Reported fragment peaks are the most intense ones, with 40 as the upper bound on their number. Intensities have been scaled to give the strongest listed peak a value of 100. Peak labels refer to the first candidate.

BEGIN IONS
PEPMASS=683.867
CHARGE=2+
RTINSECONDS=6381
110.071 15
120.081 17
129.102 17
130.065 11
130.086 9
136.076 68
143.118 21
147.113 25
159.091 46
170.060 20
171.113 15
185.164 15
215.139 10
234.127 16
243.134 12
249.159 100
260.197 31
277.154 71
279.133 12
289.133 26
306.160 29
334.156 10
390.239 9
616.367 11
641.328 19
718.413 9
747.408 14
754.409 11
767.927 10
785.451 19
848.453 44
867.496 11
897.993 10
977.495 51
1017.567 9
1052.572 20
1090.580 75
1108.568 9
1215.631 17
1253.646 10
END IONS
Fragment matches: 129.10: y1-H2O; 130.09: y1-NH3; 136.08: imm. Y; 147.11: y1; 215.14: int(LE-CO); 243.13: int(LE); 249.16: a2; 260.20: y2; 277.15: b2; 390.24: b3; 616.37: y5; 747.41: y6; 848.45: y7; 977.50: y8; 1090.58: y9; 1253.65: y10
Assignment: LYLETMEQVLK
ID confidence: very strong
Formula: C62H103N13O19S | Intensity explained: 58% | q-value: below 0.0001
Probably mixed in: WFADNAEYGQLLHEDLK, charge 3, m/z 683.66; its peaks: 334.16: b2; 641.33: y5; 754.41: y6; 867.50: y7; 1052.57: y9; 1215.63: y10

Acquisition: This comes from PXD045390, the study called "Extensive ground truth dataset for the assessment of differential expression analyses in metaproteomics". Digest: trypsin. These are HCD spectra acquired on Orbitrap Exploris 480.